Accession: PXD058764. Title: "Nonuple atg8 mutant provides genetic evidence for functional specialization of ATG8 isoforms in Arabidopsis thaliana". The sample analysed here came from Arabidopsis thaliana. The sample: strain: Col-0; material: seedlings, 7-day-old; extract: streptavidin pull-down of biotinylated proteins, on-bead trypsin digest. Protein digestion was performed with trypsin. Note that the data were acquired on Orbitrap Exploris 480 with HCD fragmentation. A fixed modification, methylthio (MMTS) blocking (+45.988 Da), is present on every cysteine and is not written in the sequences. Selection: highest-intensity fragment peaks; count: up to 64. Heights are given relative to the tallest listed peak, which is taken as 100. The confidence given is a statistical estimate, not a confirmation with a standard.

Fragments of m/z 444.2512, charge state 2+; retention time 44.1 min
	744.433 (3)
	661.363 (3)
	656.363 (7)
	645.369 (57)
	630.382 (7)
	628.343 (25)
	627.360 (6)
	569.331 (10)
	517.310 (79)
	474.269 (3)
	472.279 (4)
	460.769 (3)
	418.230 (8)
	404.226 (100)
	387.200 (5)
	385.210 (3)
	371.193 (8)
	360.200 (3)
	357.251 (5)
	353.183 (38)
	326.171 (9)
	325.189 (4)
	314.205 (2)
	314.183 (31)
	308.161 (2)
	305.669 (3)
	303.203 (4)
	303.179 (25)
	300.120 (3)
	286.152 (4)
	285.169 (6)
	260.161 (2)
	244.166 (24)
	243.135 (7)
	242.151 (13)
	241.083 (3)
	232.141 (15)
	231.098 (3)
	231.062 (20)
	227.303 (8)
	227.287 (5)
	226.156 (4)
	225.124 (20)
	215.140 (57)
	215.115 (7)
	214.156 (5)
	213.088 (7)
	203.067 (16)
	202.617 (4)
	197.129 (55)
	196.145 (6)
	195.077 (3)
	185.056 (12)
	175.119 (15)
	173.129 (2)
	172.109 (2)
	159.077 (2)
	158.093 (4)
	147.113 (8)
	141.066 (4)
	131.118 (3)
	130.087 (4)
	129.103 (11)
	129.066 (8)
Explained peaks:
175.119: y1
232.141: y2
303.179: y3
404.226: y4
202.617: y4++
517.310: y5
645.369: y6
243.135: b2
371.193: b3
656.363: b6
158.093: y1-NH3
215.115: y2-NH3
285.169: y3-H2O
286.152: y3-NH3
387.200: y4-NH3
627.360: y6-H2O
628.343: y6-NH3
314.183: y6-H2O++
225.124: b2-H2O
353.183: b3-H2O
215.140: a2
129.066: internal AG
214.156: internal LQ-CO
242.151: internal LQ
Suggested sequence: ELQITAGR, firm
Theoretical neutral mass: 886.4872 Da
Precursor mass error: +0.7 ppm
Matched intensity: 66%
Cleavages seen: 6 of 7
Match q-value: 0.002
Observed mass: 886.488 Da
Order taken from the database: E1-L2